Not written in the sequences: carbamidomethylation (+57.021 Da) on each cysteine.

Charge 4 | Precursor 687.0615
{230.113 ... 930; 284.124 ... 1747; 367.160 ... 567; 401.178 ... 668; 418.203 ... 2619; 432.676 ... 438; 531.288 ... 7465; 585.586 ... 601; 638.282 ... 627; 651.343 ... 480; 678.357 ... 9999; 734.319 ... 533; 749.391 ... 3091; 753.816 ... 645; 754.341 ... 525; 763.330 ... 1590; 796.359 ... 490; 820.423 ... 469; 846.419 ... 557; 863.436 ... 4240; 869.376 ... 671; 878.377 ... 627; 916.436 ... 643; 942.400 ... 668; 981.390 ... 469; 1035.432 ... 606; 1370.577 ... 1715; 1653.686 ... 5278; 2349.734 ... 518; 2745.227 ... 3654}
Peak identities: 418.203: y3 +NER | 531.288: y4 +L | 678.357: y5 +F | 749.391: y6 +A | 863.436: y7 +N | 1370.577: b12 | 734.319: b13++ +P | 1653.686: b15 +GE | 585.586: b16+++ +T | 401.178: y3-NH3 | 981.390: b9-H2O | 753.816: b14-H2O++ | 2745.227: precursor | 230.113: internal TQ | 284.124: internal EPG
Peptide candidates:
  GEDSSEEKHLEEPGETQNAFLNER (prob. 90%)
Molecular formula: C113H173N33O47
Calculated mass: 2744.2162 Da
Precursor error: +0.3 ppm
Cleavages seen: 9 of 23
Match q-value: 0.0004
Neutral mass: 2744.217 Da

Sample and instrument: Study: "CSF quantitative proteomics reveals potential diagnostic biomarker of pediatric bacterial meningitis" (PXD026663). Derived from Homo sapiens. Protease: trypsin. Source instrument: Q Exactive. These are deconvoluted peaks, so an ion of higher charge, the precursor included, can appear at its 1+ m/z.